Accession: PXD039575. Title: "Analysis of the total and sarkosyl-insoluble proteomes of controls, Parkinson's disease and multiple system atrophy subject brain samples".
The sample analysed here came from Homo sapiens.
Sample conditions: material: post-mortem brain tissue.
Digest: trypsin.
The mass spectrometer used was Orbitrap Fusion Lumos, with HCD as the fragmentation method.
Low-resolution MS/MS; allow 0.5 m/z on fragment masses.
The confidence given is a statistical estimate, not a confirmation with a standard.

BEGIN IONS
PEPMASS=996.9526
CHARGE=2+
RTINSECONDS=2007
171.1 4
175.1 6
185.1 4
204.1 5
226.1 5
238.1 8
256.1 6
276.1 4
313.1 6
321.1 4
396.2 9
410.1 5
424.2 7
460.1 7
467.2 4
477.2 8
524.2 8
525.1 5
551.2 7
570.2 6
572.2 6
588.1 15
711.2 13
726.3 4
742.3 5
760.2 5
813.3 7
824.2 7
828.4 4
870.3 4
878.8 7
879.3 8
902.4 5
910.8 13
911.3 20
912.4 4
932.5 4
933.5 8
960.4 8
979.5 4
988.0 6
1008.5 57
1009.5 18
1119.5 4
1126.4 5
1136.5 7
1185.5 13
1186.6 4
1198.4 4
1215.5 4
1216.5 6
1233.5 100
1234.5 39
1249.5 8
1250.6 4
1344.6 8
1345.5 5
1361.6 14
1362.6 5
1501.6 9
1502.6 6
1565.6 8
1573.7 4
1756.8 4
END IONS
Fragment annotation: 175.1 = y1 +R | 551.2 = y5 | 711.2 = y6 +C(cam) | 824.2 = y7 +L | 911.3 = y8 +S | 1008.5 = y9 +P | 1136.5 = y10 +Q | 1233.5 = y11 +P | 1361.6 = y12 +Q | 1565.6 = y14 +GM(ox) | 910.8 = y17²⁺ +PSA | 760.2 = b8 | 1119.5 = y10-NH3 | 1215.5 = y11-H2O | 1216.5 = y11-NH3 | 1344.6 = y12-NH3 | 410.1 = b5-H2O | 467.2 = b6-H2O | 742.3 = b8-H2O | 1501.6 = a15 | 988.0 = precursor-H2O²⁺ | 912.4 = y8 isotope | 1009.5 = y9 isotope | 1234.5 = y11 isotope | 1345.5 = y12-NH3 isotope | 1362.6 = y12 isotope
Best hit: TAPSAGM(ox)QPQPSLC(cam)SSAMR
Estimated probability: 0.99
PTMs: oxidation on M7 and carbamidomethylation on C14 | Error: +2.2 ppm | Bonds covered: 11 of 18 | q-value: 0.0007 | Protein match: Calcium/calmodulin-dependent protein kinase type II subunit gamma (CAMK2G, Q13555) | Residues: 408-426 | Protein's organism: Homo sapiens | Measured neutral mass: 1991.891 Da